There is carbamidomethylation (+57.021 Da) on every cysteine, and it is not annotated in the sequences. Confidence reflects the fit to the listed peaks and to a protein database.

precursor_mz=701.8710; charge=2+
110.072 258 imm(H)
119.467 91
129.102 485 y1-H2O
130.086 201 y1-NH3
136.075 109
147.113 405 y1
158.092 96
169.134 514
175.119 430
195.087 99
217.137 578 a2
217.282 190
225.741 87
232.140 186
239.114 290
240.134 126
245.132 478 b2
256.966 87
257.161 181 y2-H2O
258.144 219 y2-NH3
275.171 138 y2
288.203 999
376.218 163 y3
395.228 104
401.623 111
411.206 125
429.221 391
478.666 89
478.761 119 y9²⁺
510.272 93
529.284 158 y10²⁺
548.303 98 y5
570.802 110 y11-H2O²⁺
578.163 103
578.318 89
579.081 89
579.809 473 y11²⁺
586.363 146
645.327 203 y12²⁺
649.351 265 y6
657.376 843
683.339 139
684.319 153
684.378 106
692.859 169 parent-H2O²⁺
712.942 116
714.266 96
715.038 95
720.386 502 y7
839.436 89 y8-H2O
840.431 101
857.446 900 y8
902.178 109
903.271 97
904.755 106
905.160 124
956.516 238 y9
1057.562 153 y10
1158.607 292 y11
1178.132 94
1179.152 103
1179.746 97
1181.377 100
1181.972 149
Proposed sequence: LMTTVHATTATQK (very strong)
PTMs: none | Calculated mass: 1401.7286 Da | Matched intensity: 49%

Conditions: This sample is of Phaffia rhodozyma origin. enzyme=trypsin. How were the spectra acquired? On Q Exactive HF-X, using HCD.